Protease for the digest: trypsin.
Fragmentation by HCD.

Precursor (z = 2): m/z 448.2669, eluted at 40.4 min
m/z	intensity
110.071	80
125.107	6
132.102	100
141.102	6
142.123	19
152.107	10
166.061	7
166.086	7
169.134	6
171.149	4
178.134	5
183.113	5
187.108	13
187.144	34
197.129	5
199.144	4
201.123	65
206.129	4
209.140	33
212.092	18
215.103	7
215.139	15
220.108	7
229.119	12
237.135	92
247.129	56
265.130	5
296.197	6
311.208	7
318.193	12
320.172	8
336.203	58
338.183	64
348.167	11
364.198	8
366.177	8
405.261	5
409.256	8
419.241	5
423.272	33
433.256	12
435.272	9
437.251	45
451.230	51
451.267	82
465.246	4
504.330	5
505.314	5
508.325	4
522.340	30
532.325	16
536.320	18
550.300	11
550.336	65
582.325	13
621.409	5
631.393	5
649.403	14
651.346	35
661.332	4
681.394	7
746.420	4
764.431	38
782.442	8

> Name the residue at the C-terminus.
L/I, that is, leucine or isoleucine.

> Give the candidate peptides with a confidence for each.
LTVHVVDI (confidence 99%)

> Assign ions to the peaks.
- y1, 132.10
- y2, 247.13
- y5, 582.33
- y6, 681.39
- y7, 782.44
- b2, 215.14
- b4, 451.27
- b5, 550.34
- b6, 649.40
- b7, 764.43
- y2-H2O, 229.12
- b2-H2O, 197.13
- b3-H2O, 296.20
- b4-H2O, 433.26
- b5-H2O, 532.33
- b6-H2O, 631.39
- b7-H2O, 746.42
- a2, 187.14
- a4, 423.27
- a5, 522.34
- a6, 621.41
- internal-VV-CO, 171.15
- internal-TV-H2O, 183.11
- internal-VD-CO, 187.11
- internal-VV, 199.14
- internal-TV, 201.12
- internal-VH-CO, 209.14
- internal-VD, 215.10
- internal-VH, 237.14
- internal-TVH-H2O, 320.17
- internal-VHV, 336.20
- internal-TVH, 338.18
- internal-VHVV, 435.27
- internal-TVHV, 437.25
- internal-HVVD, 451.23
- H immonium, 110.07

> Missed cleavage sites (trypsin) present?
The peptide contains none.

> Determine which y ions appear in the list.
y1, y2, y5, y6 and y7.

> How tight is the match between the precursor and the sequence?
The calculated m/z comes out at 448.2660, for an error of +2.0 ppm.

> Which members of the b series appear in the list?
b2, b4, b5, b6 and b7.